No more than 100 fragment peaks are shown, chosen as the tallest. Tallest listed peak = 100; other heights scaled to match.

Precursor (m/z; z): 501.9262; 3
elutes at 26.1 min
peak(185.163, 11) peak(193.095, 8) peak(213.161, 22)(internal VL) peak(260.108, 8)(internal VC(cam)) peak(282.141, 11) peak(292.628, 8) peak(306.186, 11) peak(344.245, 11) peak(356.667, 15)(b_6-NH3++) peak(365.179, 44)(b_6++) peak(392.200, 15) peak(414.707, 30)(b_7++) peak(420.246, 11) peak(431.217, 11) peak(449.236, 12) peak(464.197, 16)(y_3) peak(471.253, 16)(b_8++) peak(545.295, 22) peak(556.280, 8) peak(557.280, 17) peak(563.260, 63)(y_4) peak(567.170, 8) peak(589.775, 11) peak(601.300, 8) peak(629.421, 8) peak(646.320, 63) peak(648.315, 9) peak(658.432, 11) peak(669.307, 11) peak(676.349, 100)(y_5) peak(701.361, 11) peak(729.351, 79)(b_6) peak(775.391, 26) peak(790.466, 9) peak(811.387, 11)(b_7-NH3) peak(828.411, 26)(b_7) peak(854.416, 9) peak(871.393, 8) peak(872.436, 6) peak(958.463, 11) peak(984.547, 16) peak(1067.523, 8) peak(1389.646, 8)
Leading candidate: GRIC(cam)NQVLVC(cam)ER
Reliability: very likely, 90%
Chemical formula: C60H106N22O19S2 | Calculated monoisotopic mass: 1502.7446 Da | Error: +8.1 ppm | Bond coverage: 4 of 11 | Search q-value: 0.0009 | Source protein: Succinate--CoA ligase [ADP-forming] subunit beta, mitochondrial (Sucla2, Q9Z2I9)

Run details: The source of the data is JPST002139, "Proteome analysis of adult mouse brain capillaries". Organism(s): Mus musculus. Proteolysis: trypsin. The mass spectrometer used for acquisition was TripleTOF 5600.